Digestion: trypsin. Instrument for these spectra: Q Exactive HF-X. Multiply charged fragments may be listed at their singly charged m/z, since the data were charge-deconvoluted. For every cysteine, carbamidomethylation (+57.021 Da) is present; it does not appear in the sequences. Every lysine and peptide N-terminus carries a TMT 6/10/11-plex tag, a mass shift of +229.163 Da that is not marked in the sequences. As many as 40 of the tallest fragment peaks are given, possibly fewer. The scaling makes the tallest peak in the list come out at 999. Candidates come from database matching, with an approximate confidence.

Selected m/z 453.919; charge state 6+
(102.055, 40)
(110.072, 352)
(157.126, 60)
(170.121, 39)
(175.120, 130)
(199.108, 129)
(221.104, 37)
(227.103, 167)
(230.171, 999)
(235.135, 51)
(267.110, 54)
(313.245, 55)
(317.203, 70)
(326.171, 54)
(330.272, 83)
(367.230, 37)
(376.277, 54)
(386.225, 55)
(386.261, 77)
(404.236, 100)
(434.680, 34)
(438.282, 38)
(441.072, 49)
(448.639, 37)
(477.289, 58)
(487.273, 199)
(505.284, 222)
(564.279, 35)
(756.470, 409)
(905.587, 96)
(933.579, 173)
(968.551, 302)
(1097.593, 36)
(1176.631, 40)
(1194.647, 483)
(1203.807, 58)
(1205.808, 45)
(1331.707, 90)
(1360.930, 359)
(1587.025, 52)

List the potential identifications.
SSTAKPEVEHPEPDHSKR 0.99

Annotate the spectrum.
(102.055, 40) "Imm-E"
(110.072, 352) "Imm-H"
(157.126, 60) "unknown"
(170.121, 39) "unknown"
(175.120, 130) "y1"
(199.108, 129) "int. PE-CO"
(221.104, 37) "unknown"
(227.103, 167) "int. PE"
(230.171, 999) "cleaved tag"
(235.135, 51) "unknown"
(267.110, 54) "int. EH"
(313.245, 55) "unknown"
(317.203, 70) "b1"
(326.171, 54) "int. PEV"
(330.272, 83) "unknown"
(367.230, 37) "unknown"
(376.277, 54) "unknown"
(386.225, 55) "b2-H2O"
(386.261, 77) "unknown"
(404.236, 100) "b2"
(434.680, 34) "unknown"
(438.282, 38) "unknown"
(441.072, 49) "unknown"
(448.639, 37) "unknown"
(477.289, 58) "a3"
(487.273, 199) "b3-H2O"
(505.284, 222) "b3"
(564.279, 35) "unknown"
(756.470, 409) "y4"
(905.587, 96) "a5"
(933.579, 173) "b5"
(968.551, 302) "y6"
(1097.593, 36) "y7"
(1176.631, 40) "y8-H2O"
(1194.647, 483) "y8"
(1203.807, 58) "unknown"
(1205.808, 45) "unknown"
(1331.707, 90) "y9"
(1360.930, 359) "unknown"
(1587.025, 52) "unknown"

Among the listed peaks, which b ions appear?
b1, b2, b3 and b5.

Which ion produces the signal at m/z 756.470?
m/z 756.470 = y4; the last 4 residues (HSKR), charge 1+.

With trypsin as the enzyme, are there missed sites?
Yes: after K17 (1 in all).